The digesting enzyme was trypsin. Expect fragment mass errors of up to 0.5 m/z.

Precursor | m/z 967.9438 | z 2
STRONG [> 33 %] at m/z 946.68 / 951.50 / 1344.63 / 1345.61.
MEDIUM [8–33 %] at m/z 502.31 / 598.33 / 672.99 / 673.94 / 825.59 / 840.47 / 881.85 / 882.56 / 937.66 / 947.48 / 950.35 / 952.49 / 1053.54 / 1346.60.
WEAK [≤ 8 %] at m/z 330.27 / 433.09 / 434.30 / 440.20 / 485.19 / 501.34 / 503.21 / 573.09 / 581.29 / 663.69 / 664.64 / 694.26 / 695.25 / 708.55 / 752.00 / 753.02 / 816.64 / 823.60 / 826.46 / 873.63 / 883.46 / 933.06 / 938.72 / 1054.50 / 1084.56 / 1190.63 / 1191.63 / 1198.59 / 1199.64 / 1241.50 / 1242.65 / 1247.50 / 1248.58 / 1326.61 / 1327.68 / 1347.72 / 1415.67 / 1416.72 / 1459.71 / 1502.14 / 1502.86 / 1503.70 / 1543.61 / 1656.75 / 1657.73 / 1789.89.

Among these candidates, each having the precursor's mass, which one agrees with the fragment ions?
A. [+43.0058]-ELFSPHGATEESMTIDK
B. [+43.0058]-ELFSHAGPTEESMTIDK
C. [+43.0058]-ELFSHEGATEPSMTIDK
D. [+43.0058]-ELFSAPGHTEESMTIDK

The answer is D. Compare the matched b and y ions: 15 for A, 15 for B, 12 for C and 19 for D.

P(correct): 85%
Ion assignments: y12 at 1344.63, y12 iso1 at 1345.61, y12^2+ at 672.99, b8 at 882.56, y8 at 952.49, y16^2+ at 881.85, y15^2+ at 825.59, y9 at 1053.54, b4-H2O at 502.31, y13 at 1415.67, y14^2+ at 752.00, y14 iso1 at 1503.70, y14 at 1502.86, y13^2+ at 708.55, y12-H2O at 1326.61, y6 at 694.26, b11 at 1241.50, y13 iso1 at 1416.72, y9 iso1 at 1054.50, b8 iso1 at 883.46, b13 at 1459.71, y10 at 1190.63, y6 iso1 at 695.25, b4-H2O iso1 at 503.21, b15-NH3 iso1 at 1657.73, b11 iso1 at 1242.65, a10 at 1084.56, y11 at 1247.50, b15-NH3 at 1656.75, y10 iso1 at 1191.63